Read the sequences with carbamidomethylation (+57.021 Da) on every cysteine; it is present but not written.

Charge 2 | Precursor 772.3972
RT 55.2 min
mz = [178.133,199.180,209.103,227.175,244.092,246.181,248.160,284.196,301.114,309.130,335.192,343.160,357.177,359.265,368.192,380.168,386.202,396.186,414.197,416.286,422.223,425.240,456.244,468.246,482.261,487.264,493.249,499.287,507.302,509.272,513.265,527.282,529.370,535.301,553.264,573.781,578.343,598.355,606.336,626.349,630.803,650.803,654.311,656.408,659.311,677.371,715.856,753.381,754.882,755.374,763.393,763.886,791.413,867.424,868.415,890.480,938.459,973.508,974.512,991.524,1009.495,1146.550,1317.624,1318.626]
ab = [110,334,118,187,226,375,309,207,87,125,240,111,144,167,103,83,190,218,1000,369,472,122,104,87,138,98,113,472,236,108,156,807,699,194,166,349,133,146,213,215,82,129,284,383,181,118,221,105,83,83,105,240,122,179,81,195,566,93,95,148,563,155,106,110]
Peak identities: y2 +TK = 248.160, y3 +S = 335.192, y4 +S = 422.223, y5 +M = 553.264, y6 +T = 654.311, y7 +V = 753.381, y8 +N = 867.424, y9 +A = 938.459, y10 +A = 1009.495, y11 +H = 1146.550, y11++ = 573.781, y12++ +N = 630.803, y13 +G = 1317.624, y13++ = 659.311, y14++ +L = 715.856, b2 +LL = 227.175, b3 +G = 284.196, b5 +NH = 535.301, b6 +A = 606.336, b7 +A = 677.371, b8 +N = 791.413, b9 +V = 890.480, b10 +T = 991.524, y7-H2O++ = 368.192, y13-NH3++ = 650.803, b10-H2O = 973.508, b10-NH3 = 974.512, b10-H2O++ = 487.264, a2 = 199.180, a5 = 507.302, a6 = 578.343, precursor-H2O++ = 763.393, precursor-NH3++ = 763.886, int(HA) = 209.103, int(GNH) = 309.130, int(GNHA) = 380.168, int(ANVT) = 386.202, y13 13C = 1318.626
Best hit: LLGNHAANVTMSSTK
Posterior probability: 99%
PTMs: none | Chemical formula: C64H110N20O22S | Monoisotopic mass: 1542.7824 Da | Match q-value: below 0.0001 | Protein: 3-oxoacyl-[acyl-carrier-protein] synthase 2 (fabF, Q5LR60) | Precursor neutral mass: 1542.780 Da

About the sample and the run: The study's record names Alteromonas macleodii and Ruegeria pomeroyi DSS-3. The sample: strain: DSS-3; material: cells; medium: acetate. Enzymatic digestion was performed using trypsin. The mass spectrometer used for acquisition was Orbitrap Fusion.